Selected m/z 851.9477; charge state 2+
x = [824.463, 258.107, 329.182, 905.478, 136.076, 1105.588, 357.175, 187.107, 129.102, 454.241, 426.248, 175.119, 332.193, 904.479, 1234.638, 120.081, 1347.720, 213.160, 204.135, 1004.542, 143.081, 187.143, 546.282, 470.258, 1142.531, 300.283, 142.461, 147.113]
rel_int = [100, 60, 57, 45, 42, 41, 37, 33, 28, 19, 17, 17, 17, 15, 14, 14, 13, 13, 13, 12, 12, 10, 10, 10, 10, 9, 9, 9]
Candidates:
- AADVLETVTGTVDVQGK, very strong
Mods: none
Formula: C72H123N19O28
Calculated monoisotopic mass: 1701.8785 Da
Mass error: +1.4 ppm
Cleavages seen: 9 of 16
Interpreted peaks: {"y1-H2O": 129.102, "b2": 143.081, "y1": 147.113, "y2-NH3": 187.107, "y2": 204.135, "b3": 258.107, "a4": 329.182, "y3": 332.193, "b4": 357.175, "b5": 470.258, "y5": 546.282, "y9": 904.479}

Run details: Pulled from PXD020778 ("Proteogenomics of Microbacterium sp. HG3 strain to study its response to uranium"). The specimen is from Microbacterium sp. Proteolysis was carried out with trypsin. Which instrument? Q Exactive HF.